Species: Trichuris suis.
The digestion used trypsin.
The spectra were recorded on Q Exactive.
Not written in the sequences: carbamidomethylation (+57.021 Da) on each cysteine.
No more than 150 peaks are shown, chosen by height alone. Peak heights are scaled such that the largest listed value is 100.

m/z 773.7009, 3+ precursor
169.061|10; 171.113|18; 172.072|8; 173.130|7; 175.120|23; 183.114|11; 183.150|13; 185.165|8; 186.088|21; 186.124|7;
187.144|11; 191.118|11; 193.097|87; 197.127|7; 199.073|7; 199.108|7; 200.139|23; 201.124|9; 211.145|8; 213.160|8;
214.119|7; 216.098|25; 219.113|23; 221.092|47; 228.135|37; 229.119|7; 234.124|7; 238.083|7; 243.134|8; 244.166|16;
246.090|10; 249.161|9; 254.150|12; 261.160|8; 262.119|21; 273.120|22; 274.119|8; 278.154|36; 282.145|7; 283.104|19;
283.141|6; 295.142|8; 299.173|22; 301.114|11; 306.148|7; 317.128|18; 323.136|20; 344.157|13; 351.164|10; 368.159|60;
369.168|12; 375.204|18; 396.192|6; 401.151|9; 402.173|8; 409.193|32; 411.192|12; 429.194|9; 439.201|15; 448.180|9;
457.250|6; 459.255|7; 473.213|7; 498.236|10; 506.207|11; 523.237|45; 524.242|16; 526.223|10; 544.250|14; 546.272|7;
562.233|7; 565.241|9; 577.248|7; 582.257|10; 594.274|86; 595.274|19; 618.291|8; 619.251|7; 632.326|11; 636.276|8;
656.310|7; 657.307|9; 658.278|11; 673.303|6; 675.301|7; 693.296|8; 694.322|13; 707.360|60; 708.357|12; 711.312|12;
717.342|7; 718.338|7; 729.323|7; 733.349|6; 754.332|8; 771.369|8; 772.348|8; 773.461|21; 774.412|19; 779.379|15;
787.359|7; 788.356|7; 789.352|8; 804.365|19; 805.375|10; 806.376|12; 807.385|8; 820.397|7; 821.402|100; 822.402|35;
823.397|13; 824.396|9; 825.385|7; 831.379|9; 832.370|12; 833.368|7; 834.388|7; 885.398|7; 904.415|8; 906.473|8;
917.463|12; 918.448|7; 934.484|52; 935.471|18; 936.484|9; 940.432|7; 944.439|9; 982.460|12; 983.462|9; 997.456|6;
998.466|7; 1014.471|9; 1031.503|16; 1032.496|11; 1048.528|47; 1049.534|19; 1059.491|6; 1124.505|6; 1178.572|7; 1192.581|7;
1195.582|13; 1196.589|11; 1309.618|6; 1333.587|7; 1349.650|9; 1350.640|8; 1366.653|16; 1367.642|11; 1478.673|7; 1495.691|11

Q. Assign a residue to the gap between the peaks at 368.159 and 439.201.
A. The spacing comes out at 71.042. That corresponds to alanine (A), residue mass 71.037.

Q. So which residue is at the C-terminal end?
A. Lysine, K.

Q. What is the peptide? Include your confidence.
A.
* GYFASQGIEGNFNLNLANMMK [firm]

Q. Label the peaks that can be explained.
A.
int. GI	171.113
int. GN	172.072
int. QG	186.088
int. FA-28	191.118
a2	193.097
int. NL-28	200.139
int. SQ	216.098
int. FA	219.113
b2	221.092
int. NL	228.135
int. IE	243.134
int. NM	246.090
y4^2	262.119
int. SQG	273.120
y2	278.154
int. EGN-18	283.104
int. QGI	299.173
int. EGN	301.114
int. ANM	317.128
int. ASQG	344.157
b3	368.159
int. FNL	375.204
y3	409.193
b4	439.201
int. EGNF	448.180
a5	498.236
y4-17	506.207
y4	523.237
y4+i	524.242
b5	526.223
y5-17	577.248
y5	594.274
y5+i	595.274
b6-18	636.276
b7-18	693.296
y6	707.360
y6+i	708.357
b7	711.312
y7-17	804.365
y7-17+i	805.375
b8-18	806.376
b8-18+i	807.385
y7	821.402
y7+i	822.402
y8-17	917.463
y8	934.484
y9-17	1031.503
y9	1048.528
y9+i	1049.534
b11	1124.505
y10-17	1178.572
y10	1195.582
y10+i	1196.589
y11	1309.618
y12-17	1349.650
y12	1366.653
y13-17	1478.673
y13	1495.691

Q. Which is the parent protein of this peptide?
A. Dihydrolipoyl dehydrogenase (M514_06698, A0A085NHL9), residues 124 to 144; it is shared, with other genes numbering 1.